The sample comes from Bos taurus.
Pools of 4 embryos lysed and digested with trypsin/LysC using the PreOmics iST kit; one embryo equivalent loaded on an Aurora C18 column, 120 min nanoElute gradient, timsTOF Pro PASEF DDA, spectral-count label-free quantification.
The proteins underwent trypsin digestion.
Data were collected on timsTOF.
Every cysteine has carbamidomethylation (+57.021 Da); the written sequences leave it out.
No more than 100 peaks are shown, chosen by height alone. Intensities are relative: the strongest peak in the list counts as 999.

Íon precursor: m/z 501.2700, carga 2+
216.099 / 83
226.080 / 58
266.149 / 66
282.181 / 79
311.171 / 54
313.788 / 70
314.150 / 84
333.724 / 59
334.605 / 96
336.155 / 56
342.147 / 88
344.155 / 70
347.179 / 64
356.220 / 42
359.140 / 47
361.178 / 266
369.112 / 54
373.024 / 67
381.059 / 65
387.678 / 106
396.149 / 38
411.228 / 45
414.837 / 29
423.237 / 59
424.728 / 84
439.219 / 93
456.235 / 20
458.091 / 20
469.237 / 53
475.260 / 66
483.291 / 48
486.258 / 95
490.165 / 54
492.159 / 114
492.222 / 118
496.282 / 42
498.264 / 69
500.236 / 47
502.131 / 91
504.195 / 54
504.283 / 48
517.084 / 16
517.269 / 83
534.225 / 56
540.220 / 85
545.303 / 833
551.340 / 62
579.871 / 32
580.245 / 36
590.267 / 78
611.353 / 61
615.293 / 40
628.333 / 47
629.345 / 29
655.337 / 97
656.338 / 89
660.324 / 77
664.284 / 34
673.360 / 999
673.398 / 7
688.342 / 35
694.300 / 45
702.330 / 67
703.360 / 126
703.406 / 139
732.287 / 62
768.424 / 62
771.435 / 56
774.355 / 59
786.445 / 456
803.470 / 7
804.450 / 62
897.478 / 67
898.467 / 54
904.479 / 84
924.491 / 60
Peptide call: SQLQAIGER
ID confidence: 0.95
Mods: none | Formula: C41H72N14O15 | Calculated mass: 1000.5302 Da | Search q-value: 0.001 | Observed mass: 1000.525 Da
What each peak is: y_3 361.178 | y_5 545.303 | y_6 673.360 | y_7 786.445 | b_2 216.099 | y_3-NH3 344.155 | y_8-NH3 897.478 | b_3-H2O 311.171